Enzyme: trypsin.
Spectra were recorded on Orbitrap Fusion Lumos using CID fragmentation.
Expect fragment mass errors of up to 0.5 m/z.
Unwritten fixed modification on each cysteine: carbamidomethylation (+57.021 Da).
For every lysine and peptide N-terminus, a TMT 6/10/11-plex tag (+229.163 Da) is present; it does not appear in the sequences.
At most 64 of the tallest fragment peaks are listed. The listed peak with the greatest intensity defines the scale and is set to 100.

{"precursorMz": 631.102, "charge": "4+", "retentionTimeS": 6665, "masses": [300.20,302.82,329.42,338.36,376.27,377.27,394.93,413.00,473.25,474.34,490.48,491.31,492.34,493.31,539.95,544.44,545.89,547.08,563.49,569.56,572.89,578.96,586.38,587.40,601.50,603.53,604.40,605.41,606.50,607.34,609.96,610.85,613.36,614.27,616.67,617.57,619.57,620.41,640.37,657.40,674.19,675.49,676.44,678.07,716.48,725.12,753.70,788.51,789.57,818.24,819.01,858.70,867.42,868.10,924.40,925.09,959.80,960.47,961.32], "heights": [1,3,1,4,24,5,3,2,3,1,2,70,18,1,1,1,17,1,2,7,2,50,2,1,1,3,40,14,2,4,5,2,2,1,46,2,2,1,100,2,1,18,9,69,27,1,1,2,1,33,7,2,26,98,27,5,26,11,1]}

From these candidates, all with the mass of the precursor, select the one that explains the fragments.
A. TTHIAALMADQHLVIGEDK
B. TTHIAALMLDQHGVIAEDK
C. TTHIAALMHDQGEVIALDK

Best fit: C
The b and y ions that match come to 10 for A, 15 for B and 25 for C.

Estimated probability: 0.99
Fragment matches: 376.27 [y1], 491.31 [y2], 604.40 [y3], 302.82 [y3²⁺], 675.49 [y4], 338.36 [y4²⁺], 788.51 [y5], 394.93 [y5²⁺], 603.53 [b9²⁺], 818.24 [b13²⁺], 545.89 [b13³⁺], 867.42 [b14²⁺], 578.96 [b14³⁺], 924.40 [b15²⁺], 616.67 [b15³⁺], 959.80 [b16²⁺], 640.37 [b16³⁺], 678.07 [b17³⁺], 473.25 [y2-H2O], 586.38 [y3-H2O], 474.34 [y2-H2O isotope], 492.34 [y2 isotope], 605.41 [y3 isotope], 676.44 [y4 isotope], 789.57 [y5 isotope]